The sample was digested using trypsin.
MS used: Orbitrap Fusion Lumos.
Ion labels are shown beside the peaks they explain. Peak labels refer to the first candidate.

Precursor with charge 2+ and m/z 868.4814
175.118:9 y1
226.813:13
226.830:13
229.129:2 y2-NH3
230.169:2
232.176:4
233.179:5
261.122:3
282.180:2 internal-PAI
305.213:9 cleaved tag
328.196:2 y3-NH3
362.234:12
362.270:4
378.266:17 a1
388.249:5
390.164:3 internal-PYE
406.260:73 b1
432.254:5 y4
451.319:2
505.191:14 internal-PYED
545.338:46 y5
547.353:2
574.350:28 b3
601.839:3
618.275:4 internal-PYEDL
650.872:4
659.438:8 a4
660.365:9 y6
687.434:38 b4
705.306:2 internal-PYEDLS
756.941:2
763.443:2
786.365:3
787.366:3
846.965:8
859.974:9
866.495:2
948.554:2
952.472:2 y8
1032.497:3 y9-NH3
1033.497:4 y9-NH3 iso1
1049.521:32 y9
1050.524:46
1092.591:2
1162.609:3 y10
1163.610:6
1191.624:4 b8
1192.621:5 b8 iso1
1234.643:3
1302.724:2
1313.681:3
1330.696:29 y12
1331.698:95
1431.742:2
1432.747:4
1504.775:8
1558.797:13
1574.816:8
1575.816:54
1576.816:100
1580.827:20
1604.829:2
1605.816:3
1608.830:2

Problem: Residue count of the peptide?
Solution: A total of 13 residues.

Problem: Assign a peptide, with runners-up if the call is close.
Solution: (+304.21)-TPAIPYEDLSVAR
Match probability: 0.99